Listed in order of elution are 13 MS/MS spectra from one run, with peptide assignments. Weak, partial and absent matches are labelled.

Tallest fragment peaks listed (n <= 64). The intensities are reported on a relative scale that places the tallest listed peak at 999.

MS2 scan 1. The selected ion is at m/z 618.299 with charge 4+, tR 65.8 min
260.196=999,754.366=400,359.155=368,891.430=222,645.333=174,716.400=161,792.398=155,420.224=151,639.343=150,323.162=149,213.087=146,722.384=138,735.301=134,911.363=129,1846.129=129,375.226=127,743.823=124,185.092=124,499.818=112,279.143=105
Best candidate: SGKFPQFVEPDPSYHDISYTR (confidence 90%)
Modified residues: none
Chemical formula: C113H160N28O35
Monoisotopic mass: 2469.1601 Da
Intensity explained: 30%
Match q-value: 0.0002
Identified fragments: 420.224 is b4; 639.343 is y5; 645.333 is b6; 754.366 is y6; 792.398 is b7; 891.430 is y7

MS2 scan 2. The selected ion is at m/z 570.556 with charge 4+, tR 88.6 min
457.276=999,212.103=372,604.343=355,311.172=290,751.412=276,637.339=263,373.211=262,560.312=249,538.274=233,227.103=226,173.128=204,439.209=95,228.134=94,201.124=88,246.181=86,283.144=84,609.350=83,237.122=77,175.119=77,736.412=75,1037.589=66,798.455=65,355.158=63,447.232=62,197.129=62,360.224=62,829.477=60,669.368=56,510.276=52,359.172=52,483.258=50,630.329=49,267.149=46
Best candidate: VPGFHVVKPEGAFYFFPNVK (confidence 90%)
Modified residues: none
Chemical formula: C114H159N25O25
Monoisotopic mass: 2278.1939 Da
Intensity explained: 70%
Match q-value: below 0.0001
Identified fragments: 197.129 is b2; 212.103 is int. PN; 227.103 is int. PE; 246.181 is y2; 311.172 is int. PNV; 355.158 is int. PEGA; 359.172 is int. FPN; 360.224 is y3; 439.209 is int. PGFH; 457.276 is y4; 510.276 is b14 3+; 538.274 is b5; 604.343 is y5; 609.350 is a6; 637.339 is b6; 736.412 is b7; 751.412 is y6

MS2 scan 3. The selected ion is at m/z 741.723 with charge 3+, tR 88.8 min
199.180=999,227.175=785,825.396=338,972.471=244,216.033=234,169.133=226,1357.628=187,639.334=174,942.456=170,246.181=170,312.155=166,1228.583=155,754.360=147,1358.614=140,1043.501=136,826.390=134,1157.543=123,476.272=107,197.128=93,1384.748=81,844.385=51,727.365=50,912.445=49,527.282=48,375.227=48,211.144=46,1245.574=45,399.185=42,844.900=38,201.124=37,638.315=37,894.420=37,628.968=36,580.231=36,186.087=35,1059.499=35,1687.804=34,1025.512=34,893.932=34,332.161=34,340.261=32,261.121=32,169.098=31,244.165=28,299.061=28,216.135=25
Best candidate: LILPVDSKEANAFADYTEVK (confidence 99%)
Modified residues: none
Chemical formula: C101H159N23O33
Monoisotopic mass: 2222.1471 Da
Intensity explained: 79%
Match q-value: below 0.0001
Identified fragments: 169.133 is int. PV-CO; 186.087 is int. AN; 197.128 is int. PV; 199.180 is a2; 211.144 is int. LP; 216.135 is int. SK; 227.175 is b2; 246.181 is y2; 312.155 is int. PVD; 340.261 is b3; 375.227 is y3; 399.185 is int. PVDS; 476.272 is y4; 527.282 is int. PVDSK; 639.334 is y5; 754.360 is y6; 825.396 is y7; 844.385 is y15 2+; 893.932 is y16 2+; 942.456 is y17 2+; 972.471 is y8; 1043.501 is y9; 1157.543 is y10; 1228.583 is y11; 1357.628 is y12

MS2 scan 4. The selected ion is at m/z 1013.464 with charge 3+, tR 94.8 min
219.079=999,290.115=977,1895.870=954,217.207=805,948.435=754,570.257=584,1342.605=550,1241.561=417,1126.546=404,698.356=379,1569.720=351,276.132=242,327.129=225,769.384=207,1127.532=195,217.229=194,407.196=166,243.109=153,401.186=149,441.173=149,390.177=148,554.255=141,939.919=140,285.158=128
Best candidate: SMAYSLTFQNPNDNLTDEEVAKYMEK (confidence 90%)
Modified residues: none
Chemical formula: C131H200N32O47S2
Monoisotopic mass: 3037.3685 Da
Intensity explained: 84%
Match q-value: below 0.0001
Identified fragments: 219.079 is b2; 243.109 is int. QN; 276.132 is int. FQ; 290.115 is b3; 327.129 is int. PND; 390.177 is y3-NH3; 407.196 is y3; 441.173 is int. NPND; 554.255 is int. PNDNL; 570.257 is y4; 698.356 is y5; 769.384 is y6; 939.919 is y16-NH3 2+; 948.435 is y16 2+; 1126.546 is y9; 1241.561 is y10; 1342.605 is y11; 1569.720 is y13; 1895.870 is y16

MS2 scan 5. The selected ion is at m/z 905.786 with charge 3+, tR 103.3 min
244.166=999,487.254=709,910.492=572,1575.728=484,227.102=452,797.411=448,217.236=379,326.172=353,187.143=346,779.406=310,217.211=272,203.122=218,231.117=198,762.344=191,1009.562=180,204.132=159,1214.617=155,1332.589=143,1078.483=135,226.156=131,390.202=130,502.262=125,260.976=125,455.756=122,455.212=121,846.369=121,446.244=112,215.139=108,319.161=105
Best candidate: VHTSTATVLVMPEVEEVEYEIDPK (confidence 60%)
Identified fragments: 203.122 is int. VM-CO; 226.156 is y2-H2O; 227.102 is int. PE; 231.117 is int. VM; 244.166 is y2; 326.172 is int. PEV; 390.202 is b8-H2O 2+; 455.212 is int. PEVE; 455.756 is b9 2+; 779.406 is b8-H2O; 797.411 is b8; 910.492 is b9; 1009.562 is b10; 1332.589 is y11-NH3; 1575.728 is y13
Looks chimeric with: DTLKIPSDVTSGIVVLSTQSGMPADGK (3+, m/z 906.14): 204.132 is y2; 319.161 is y3; 762.344 is y8; 1078.483 is y11; 1214.617 is b12

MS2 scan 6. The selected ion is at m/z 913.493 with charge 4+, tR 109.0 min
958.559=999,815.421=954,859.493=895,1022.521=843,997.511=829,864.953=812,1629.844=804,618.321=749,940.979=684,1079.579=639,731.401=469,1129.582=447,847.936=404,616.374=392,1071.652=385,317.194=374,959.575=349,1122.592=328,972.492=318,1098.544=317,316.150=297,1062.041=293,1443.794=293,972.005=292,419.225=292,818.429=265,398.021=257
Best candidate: VLINNKQGAIDNLTLTDVVGEDQEIVKDSLVAAR (confidence 90%)
Modified residues: none
Chemical formula: C157H268N44O55
Monoisotopic mass: 3649.9527 Da
Intensity explained: 59%
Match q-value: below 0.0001
Identified fragments: 316.150 is int. TDV; 317.194 is y3; 616.374 is y6; 731.401 is y7; 815.421 is y15 2+; 859.493 is y8; 864.953 is y16 2+; 958.559 is y9; 972.005 is y18 2+; 1022.521 is y19 2+; 1071.652 is y10; 1129.582 is y21 2+; 1443.794 is y13; 1629.844 is y15

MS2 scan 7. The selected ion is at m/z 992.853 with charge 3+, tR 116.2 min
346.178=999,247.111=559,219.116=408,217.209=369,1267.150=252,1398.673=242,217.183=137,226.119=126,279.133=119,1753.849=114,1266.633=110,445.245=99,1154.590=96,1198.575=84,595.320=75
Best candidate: M(+15.99)VVVPQLGQAAINQISLEEMKEYLEK (confidence 60%)
Identified fragments: 219.116 is a2; 226.119 is int. PQ; 247.111 is b2; 346.178 is b3; 445.245 is b4; 595.320 is int. PQLGQA; 1198.575 is y9; 1266.633 is y22 2+; 1398.673 is y11; 1753.849 is y14

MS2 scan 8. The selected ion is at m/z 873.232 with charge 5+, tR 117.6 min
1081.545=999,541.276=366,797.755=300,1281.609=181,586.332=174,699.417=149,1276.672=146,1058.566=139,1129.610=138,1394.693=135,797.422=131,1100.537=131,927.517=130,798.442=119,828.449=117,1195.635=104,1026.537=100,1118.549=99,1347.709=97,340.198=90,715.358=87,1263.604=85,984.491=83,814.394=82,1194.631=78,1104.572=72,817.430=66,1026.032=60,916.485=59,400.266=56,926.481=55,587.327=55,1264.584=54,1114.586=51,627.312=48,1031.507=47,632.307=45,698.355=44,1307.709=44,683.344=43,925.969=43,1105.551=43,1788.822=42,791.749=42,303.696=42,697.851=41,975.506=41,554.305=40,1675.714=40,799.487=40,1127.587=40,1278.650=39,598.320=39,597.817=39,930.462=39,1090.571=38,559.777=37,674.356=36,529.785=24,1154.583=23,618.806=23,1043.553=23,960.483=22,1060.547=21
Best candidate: ASPDHPVLVDSYLVGSEC(+57.02)EVDAISDGKDVLIPGIMEHIER (confidence 90%)
Modified residues: carbamidomethylation on C18
Chemical formula: C189H301N49O65S2
Monoisotopic mass: 4361.1196 Da
Intensity explained: 50%
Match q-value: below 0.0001
Identified fragments: 541.276 is y9 2+; 554.305 is y4; 559.777 is b11 2+; 597.817 is y10 2+; 598.320 is y10 2+ iso1; 632.307 is b12-H2O 2+; 683.344 is y5; 697.851 is b13 2+; 698.355 is b13 2+ iso1; 814.394 is y6; 817.430 is b8; 916.485 is b9; 984.491 is y8; 1031.507 is b10; 1081.545 is y9; 1100.537 is b11-H2O; 1104.572 is y20 2+; 1118.549 is b11; 1194.631 is y10; 1195.635 is y10 iso1; 1263.604 is b12-H2O; 1281.609 is b12; 1307.709 is y11; 1394.693 is b13

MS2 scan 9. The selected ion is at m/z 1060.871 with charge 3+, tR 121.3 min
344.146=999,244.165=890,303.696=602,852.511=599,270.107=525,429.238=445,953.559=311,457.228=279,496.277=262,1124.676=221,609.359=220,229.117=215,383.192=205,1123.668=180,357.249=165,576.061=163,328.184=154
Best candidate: VEDIVFDGGFADKTEAESFGITPGDIIIPK (confidence 90%)
Modified residues: none
Chemical formula: C145H222N32O48
Monoisotopic mass: 3179.5914 Da
Intensity explained: 81%
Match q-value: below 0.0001
Identified fragments: 229.117 is b2; 244.165 is y2; 270.107 is int. PGD; 328.184 is int. DIV; 344.146 is b3; 357.249 is y3; 383.192 is int. PGDI; 457.228 is b4; 496.277 is int. PGDII; 609.359 is int. PGDIII; 852.511 is y8; 953.559 is y9; 1123.668 is y11; 1124.676 is y11 iso1

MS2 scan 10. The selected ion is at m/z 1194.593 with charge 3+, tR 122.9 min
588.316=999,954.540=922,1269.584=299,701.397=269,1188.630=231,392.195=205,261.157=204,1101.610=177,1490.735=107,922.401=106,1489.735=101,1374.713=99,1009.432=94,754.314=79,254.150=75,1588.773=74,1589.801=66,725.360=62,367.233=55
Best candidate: IFSPAPAHFGEDPNANTNIVDWSFPGVLPVMNK (confidence 90%)
Modified residues: none
Chemical formula: C165H241N41O47S
Monoisotopic mass: 3580.7449 Da
Intensity explained: 89%
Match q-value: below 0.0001
Identified fragments: 254.150 is int. PGV; 261.157 is b2; 367.233 is int. PGVL; 392.195 is y3; 588.316 is y5; 701.397 is y6; 954.540 is y9; 1101.610 is y10; 1188.630 is y11; 1269.584 is b12; 1374.713 is y12; 1489.735 is y13; 1490.735 is y13 iso1

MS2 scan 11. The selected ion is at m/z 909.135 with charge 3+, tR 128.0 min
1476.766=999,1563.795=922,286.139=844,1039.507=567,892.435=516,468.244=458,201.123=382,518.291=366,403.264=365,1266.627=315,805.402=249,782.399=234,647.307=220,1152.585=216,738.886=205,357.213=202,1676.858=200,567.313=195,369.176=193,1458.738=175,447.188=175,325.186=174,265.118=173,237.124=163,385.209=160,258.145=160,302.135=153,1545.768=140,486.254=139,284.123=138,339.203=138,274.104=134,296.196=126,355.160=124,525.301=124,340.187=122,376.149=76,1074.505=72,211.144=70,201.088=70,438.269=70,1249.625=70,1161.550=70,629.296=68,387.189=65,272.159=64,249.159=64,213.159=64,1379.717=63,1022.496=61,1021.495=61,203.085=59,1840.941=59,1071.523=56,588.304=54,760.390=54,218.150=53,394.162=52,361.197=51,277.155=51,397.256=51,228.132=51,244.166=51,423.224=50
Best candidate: EYTVKELVEASM(+15.99)IASANSAAIALAEK (confidence 40%); else GDLVTVAETYISPINLFSGTENGKAK via the M+1 peak (confidence 20%)
Identified fragments, assuming the first: 258.145 is y2-H2O; 265.118 is a2; 272.159 is int. IAS; 339.203 is int. VKE-H2O; 357.213 is int. VKE; 376.149 is b3-H2O; 385.209 is int. ALAE; 394.162 is b3; 423.224 is b7-H2O 2+; 738.886 is y15 2+; 782.399 is y16 2+; 1249.625 is b11; 1476.766 is y15; 1563.795 is y16

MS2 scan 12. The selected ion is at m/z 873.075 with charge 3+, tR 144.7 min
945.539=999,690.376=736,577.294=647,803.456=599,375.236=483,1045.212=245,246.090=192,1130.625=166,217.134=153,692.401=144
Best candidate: MNFDEYQSETLENAAALLSDISR (confidence 90%)
Modified residues: none
Chemical formula: C111H173N29O42S
Monoisotopic mass: 2616.2014 Da
Intensity explained: 88%
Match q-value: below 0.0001
Identified fragments: 246.090 is b2; 375.236 is y3; 577.294 is y5; 690.376 is y6; 803.456 is y7; 945.539 is y9; 1130.625 is y11

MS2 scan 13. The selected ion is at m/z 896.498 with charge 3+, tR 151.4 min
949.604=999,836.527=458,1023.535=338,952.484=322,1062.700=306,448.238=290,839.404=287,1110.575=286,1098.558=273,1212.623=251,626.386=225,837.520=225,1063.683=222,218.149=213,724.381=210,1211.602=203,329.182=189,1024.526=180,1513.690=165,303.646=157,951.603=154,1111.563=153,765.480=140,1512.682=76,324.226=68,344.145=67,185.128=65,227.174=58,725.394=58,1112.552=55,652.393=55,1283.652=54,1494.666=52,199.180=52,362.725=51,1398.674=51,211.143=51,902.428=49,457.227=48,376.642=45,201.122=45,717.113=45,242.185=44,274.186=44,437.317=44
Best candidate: ALLKEAPLLILDDATSALDYLTEAK (confidence 99%)
Modified residues: none
Chemical formula: C122H203N27O40
Monoisotopic mass: 2686.4681 Da
Intensity explained: 67%
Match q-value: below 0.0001
Identified fragments: 185.128 is b2; 199.180 is int. LL-CO; 201.122 is y2-NH3; 211.143 is int. PL; 218.149 is y2; 227.174 is int. LL; 242.185 is int. LK; 324.226 is int. PLL; 329.182 is y3-H2O; 344.145 is int. LDD; 448.238 is y4; 457.227 is int. ILDD; 626.386 is b6; 724.381 is y6; 836.527 is b8; 839.404 is y7; 949.604 is b9; 952.484 is y8; 1023.535 is y9; 1062.700 is b10; 1110.575 is y10; 1211.602 is y11; 1494.666 is y14-H2O; 1512.682 is y14

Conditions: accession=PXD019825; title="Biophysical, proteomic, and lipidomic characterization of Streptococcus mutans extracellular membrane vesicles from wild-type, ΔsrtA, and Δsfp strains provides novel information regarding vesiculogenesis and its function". The biological source of the sample is Streptococcus mutans serotype C. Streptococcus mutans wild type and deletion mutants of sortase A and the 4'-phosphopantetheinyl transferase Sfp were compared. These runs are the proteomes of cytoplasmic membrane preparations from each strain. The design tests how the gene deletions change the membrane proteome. Experimental condition: material: cytoplasmic membrane; medium: Terleckyj defined medium; genotype: sfp deletion. Proteolytic enzyme: trypsin. The experiment used Q Exactive HF as its mass spectrometer.